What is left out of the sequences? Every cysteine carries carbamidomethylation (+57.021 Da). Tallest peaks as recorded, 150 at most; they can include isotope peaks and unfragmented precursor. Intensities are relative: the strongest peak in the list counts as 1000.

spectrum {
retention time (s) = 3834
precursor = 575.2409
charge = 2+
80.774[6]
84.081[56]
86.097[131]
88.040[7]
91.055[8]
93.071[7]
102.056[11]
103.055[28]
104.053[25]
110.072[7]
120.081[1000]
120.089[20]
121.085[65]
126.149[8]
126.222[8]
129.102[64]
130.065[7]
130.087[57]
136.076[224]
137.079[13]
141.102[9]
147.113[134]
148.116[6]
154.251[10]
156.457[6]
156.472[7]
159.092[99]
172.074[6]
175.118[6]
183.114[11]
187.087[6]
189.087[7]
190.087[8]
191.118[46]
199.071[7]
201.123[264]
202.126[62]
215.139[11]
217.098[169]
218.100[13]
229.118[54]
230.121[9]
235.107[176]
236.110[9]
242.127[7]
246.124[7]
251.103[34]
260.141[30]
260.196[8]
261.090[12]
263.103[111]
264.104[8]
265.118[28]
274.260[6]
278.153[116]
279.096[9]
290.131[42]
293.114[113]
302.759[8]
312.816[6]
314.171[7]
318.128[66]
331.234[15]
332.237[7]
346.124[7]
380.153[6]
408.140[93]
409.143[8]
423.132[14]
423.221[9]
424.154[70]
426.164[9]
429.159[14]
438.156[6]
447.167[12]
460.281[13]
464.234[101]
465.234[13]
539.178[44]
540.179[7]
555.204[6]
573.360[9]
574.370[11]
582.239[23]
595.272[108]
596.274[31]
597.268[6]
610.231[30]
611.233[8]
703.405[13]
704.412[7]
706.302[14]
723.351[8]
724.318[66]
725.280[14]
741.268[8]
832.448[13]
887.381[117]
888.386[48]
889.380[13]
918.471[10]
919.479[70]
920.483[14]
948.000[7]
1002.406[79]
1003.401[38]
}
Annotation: 147.113 y1+, 278.153 y2+, 464.234 y3+, 595.272 y4+, 724.318 y5+, 887.381 y6+, 1002.406 y7+, 263.103 b2+, 426.164 b3+, 555.204 b4+, 129.102 y1-H2O+, 130.087 y1-NH3+, 260.141 y2-H2O+, 706.302 y5-H2O+, 235.107 a2+, 251.103 int(DY-CO), 261.090 int(EM), 265.118 int(YE-CO), 279.096 int(DY), 290.131 int(MW-CO), 293.114 int(YE), 318.128 int(MW), 408.140 int(DYE), 424.154 int(YEM), 429.159 int(EMW-H2O), 447.167 int(EMW), 539.178 int(DYEM), 610.231 int(YEMW), 84.081 imm(K-NH3), 88.040 imm(D), 102.056 imm(E), 104.053 imm(M), 120.081 imm(F), 136.076 imm(Y), 159.092 imm(W), 121.085 imm(F) M+1, 137.079 imm(Y) M+1, 148.116 y1+ M+1, 236.110 a2+ M+1, 264.104 b2+ M+1, 409.143 int(DYE) M+1, 465.234 y3+ M+1, 540.179 int(DYEM) M+1, 596.274 y4+ M+1, 611.233 int(YEMW) M+1, 888.386 y6+ M+1, 1003.401 y7+ M+1
Rank 1: FDYEMWMK, 99%
Elemental formula: C54H72N10O14S2 | Precursor error: +0.1 ppm | Explained intensity: 73% | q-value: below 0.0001

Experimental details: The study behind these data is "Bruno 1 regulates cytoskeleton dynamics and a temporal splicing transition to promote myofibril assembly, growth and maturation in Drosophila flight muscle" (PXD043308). Sample organism: Drosophila melanogaster. Sample conditions: material: flight muscle. Digestion enzyme: trypsin. Acquisition: HCD on Q Exactive HF.